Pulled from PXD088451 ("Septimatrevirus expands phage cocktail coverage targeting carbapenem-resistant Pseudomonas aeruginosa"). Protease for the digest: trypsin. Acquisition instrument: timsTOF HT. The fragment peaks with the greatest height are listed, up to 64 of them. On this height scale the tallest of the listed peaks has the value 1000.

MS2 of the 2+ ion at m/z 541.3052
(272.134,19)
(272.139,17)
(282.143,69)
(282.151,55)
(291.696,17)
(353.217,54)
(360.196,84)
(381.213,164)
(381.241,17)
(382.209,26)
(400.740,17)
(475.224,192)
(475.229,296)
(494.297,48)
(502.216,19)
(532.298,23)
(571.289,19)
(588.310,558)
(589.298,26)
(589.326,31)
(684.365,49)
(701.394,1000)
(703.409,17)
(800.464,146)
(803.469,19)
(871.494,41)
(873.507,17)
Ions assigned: y3 = 360.196; y4 = 475.224; y5 = 588.310; y6 = 701.394; y7 = 800.464; y7++ = 400.740; y8 = 871.494; b3 = 282.143; b4 = 381.213; b5 = 494.297; y2-NH3 = 272.134; y5-NH3 = 571.289; y6-NH3 = 684.365; a4 = 353.217; precursor-H2O++ = 532.298
Interpretation: N[-17.0265]LAVLLDANR, leaning